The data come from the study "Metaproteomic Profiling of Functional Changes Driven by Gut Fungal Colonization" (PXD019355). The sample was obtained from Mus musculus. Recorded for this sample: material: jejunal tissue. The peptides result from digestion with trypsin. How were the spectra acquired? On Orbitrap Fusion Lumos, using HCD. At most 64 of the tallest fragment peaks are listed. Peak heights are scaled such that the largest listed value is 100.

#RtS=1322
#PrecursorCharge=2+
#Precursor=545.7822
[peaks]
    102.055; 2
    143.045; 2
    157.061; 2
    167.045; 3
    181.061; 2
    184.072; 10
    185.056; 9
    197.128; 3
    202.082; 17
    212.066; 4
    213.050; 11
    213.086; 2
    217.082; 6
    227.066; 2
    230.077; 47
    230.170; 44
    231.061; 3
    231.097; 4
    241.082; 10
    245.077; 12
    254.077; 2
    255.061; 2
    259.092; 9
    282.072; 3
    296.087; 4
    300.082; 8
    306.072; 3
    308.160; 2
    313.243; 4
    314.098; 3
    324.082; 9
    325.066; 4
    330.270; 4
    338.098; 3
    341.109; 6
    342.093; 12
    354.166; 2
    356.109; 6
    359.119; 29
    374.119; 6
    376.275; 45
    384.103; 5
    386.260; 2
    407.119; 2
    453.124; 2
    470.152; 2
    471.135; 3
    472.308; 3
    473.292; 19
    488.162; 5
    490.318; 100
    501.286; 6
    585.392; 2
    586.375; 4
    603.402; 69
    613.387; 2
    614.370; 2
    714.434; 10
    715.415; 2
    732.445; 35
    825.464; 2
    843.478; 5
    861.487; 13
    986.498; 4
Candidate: NDEELNK[TMT6plex]
Posterior probability: 0.99
Could also be: none close
Calculated monoisotopic mass: 1089.5505 Da
Intensity explained: 83%
Bond coverage: 5 of 6
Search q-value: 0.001
Observed mass: 1089.550 Da
Residues the ladder does not order: N1-D2
Assigned peaks: y2 = 490.318; y3 = 603.402; b2 = 230.077; y1 = 376.275; cleaved tag = 230.170; y4 = 732.445; b3 = 359.119; y2-NH3 = 473.292; a2 = 202.082; y5 = 861.487; b3-NH3 = 342.093; internal DE = 245.077; b2-NH3 = 213.050; internal EE-H2O = 241.082; y4-H2O = 714.434; internal EE = 259.092; internal DE-CO = 217.082; internal DEE-H2O = 356.109; internal DEE = 374.119; b3-H2O = 341.109; b4 = 488.162; y5-H2O = 843.478; y3-NH3 = 586.375; b2-H2O = 212.066; internal EE-CO = 231.097; b4-NH3 = 471.135; y2-H2O = 472.308; y4-NH3 = 715.415; b4-H2O = 470.152; E immonium = 102.055; y3-H2O = 585.392; internal DE-H2O = 227.066